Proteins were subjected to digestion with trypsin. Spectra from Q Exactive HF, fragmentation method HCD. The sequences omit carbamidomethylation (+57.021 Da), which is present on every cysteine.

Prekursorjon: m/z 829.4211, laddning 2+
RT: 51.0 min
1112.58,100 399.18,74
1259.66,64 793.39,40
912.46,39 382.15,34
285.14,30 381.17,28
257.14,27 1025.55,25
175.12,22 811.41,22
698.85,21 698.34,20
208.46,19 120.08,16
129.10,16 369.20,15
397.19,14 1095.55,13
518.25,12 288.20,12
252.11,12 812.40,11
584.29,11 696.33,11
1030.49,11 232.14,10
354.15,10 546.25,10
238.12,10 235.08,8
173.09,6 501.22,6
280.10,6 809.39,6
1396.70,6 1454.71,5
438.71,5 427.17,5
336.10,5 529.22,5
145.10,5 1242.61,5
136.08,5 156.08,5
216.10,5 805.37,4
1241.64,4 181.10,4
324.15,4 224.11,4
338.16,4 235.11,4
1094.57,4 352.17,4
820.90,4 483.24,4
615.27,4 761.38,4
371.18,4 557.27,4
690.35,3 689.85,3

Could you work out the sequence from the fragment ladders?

The precursor has m/z 829.4211 and charge 2+, which gives a neutral mass of 1656.828 Da.

Reading the y ions from the C-terminus, with water plus a proton (19.018) as the start:
y1 175.12: +156.10 = R
y2 232.14: +57.02 = G
y3 369.20: +137.06 = H
y4 483.24: +114.04 = N
y5 584.29: +101.05 = T
y6 698.34: +114.05 = N
y7 811.41: +113.07 = L/I
y8 912.46: +101.05 = T
y9 1025.55: +113.09 = L/I
y10 1112.58: +87.03 = S
y11 1259.66: +147.08 = F
y12 1396.70: +137.04 = H
From the last y ion to the intact peptide (MH+): 261.13 = a gap of unknown composition

b-ion ladder, read starting at the N-terminus, from a single proton (1.007):
b ion 399.18: +398.17 = a gap of unknown composition
b ion 546.25: +147.07 = F

Result: (261.13 Da)HFSLTLNTNHGR, incomplete where a mass is shown. Read L as L or I.

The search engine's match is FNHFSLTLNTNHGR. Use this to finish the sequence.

261.13: FN, 261.111 by calculation
Whole peptide: calculated 1656.812 Da, measured 1656.828.

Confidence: 0.99
Peak annotations: imm. F (120.08), y1 (175.12), int. NT (216.10), int. NH-CO (224.11), y2 (232.14), int. FS (235.11), int. NH (252.11), int. HF-CO (257.14), int. HF (285.14), y3-NH3 (352.17), y3 (369.20), a3 (371.18), b3-H2O (381.17), b3-NH3 (382.15), b3 (399.18), y4 (483.24), a4 (518.25), b4-NH3 (529.22), b4 (546.25), y5 (584.29), b5-H2O (615.27), y12-H2O(2+) (689.85), y12-NH3(2+) (690.35), y6 (698.34), y12(2+) (698.85), y7 (811.41), precursor-NH3(2+) (820.90), y8 (912.46), y9 (1025.55), y10-H2O (1094.57), y10-NH3 (1095.55), y10 (1112.58), y11-H2O (1241.64), y11-NH3 (1242.61), y11 (1259.66), y12 (1396.70)